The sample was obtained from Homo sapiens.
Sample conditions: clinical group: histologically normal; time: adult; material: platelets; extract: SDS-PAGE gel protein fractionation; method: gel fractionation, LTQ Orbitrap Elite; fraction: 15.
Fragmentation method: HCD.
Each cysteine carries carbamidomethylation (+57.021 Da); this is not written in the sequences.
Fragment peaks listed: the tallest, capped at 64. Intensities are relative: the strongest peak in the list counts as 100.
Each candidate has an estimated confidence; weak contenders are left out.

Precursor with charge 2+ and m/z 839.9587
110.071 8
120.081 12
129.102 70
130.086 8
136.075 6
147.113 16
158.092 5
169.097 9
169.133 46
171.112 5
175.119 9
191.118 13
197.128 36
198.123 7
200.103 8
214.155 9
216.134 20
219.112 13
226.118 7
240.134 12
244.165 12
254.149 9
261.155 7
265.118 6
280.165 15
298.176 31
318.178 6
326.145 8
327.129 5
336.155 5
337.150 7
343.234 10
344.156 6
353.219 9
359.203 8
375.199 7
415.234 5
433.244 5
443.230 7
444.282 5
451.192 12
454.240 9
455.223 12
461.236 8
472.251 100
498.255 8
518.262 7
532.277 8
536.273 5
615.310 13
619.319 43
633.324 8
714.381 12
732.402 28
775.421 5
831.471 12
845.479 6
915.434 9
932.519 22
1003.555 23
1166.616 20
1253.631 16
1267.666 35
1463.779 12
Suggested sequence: SKPVTYATVIFPGGNK (high, 99%)
Calculated monoisotopic mass: 1677.9090 Da | Error: -3.7 ppm | Intensity explained: 69% | Backbone bonds with an ion: 13 of 15 | Source protein: Trem-like transcript 1 protein (TREML1, Q86YW5) | Position in protein: 276-291 | Order not fixed by the main ion series: S1-K2, P3-V4
Labelled peaks:
110.071 8 ?
120.081 12 imm F
129.102 70 y1-H2O
130.086 8 y1-NH3
136.075 6 imm Y
147.113 16 y1
158.092 5 ?
169.097 9 ?
169.133 46 PV-CO internal
171.112 5 ?
175.119 9 ?
191.118 13 ?
197.128 36 PV internal
198.123 7 b2-H2O
200.103 8 ?
214.155 9 ?
216.134 20 b2
219.112 13 ?
226.118 7 ?
240.134 12 ?
244.165 12 ?
254.149 9 ?
261.155 7 y2
265.118 6 TY internal
280.165 15 PVT-H2O internal
298.176 31 PVT internal
318.178 6 y3
326.145 8 PGGN internal
327.129 5 ?
336.155 5 TYA internal
337.150 7 ?
343.234 10 ?
344.156 6 ?
353.219 9 ?
359.203 8 ?
375.199 7 y4
415.234 5 IFPG internal
433.244 5 ?
443.230 7 ?
444.282 5 ?
451.192 12 ?
454.240 9 ?
455.223 12 y5-NH3
461.236 8 PVTY internal
472.251 100 y5
498.255 8 ?
518.262 7 ?
532.277 8 PVTYA internal
536.273 5 ?
615.310 13 ?
619.319 43 y6
633.324 8 PVTYAT internal
714.381 12 ?
732.402 28 y7
775.421 5 ?
831.471 12 y8
845.479 6 ?
915.434 9 ?
932.519 22 y9
1003.555 23 y10
1166.616 20 y11
1253.631 16 ?
1267.666 35 y12
1463.779 12 y14